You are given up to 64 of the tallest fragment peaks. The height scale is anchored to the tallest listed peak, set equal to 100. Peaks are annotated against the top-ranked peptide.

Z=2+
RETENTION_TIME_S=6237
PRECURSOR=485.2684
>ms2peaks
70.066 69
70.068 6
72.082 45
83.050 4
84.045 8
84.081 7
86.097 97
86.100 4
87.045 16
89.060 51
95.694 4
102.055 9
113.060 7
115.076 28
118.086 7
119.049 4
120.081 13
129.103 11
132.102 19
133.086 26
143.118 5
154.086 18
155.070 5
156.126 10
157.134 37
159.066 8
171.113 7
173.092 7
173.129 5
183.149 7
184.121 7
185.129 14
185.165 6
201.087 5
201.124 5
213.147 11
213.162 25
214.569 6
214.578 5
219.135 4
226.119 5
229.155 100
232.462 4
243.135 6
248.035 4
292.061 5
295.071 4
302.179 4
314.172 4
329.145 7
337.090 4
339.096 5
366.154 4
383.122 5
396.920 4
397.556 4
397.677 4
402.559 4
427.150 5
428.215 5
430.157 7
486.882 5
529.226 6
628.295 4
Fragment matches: 132.102 y1+ | 229.155 y2+ | 201.087 b2+ | 430.157 b4+ | 529.226 b5+ | 628.295 b6+ | 173.092 a2+ | 185.165 VI-CO internal | 213.162 VI internal | 314.172 DVV internal | 329.145 NDV internal | 428.215 NDVV internal | 70.066 immonium P | 72.082 immonium V | 84.045 immonium E-H2O | 86.097 immonium L/I | 102.055 immonium E
Proposed peptide: AENDVVIPL (secure, 98%)
Calculated mass: 968.5179 Da
Matched intensity: 50%
Cleavages seen: 6 of 8
Neutral mass: 968.522 Da

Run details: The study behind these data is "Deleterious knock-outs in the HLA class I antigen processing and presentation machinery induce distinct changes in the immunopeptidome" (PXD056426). Taxon: Homo sapiens. The study examines how knocking out single genes of the HLA class I antigen processing and presentation machinery (B2M, TAP1, TAP2, TAPBP, IRF2, PDIA3, ERAP1, GANAB, SPPL3, CANX, CALR) in isogenic HAP1 cells changes the presented immunopeptidome compared with wild type cells. Three biological replicates per clone were immunoprecipitated for HLA-I peptides and measured by DDA and DIA, alongside shotgun proteomics. Experimental condition: strain: HAP1; material: cultured cells; extract: HLA class I immunopeptides (W6/32 immunoprecipitation). These are peptides measured without any protease digest. Precursors were fragmented using HCD; instrument: Q Exactive HF.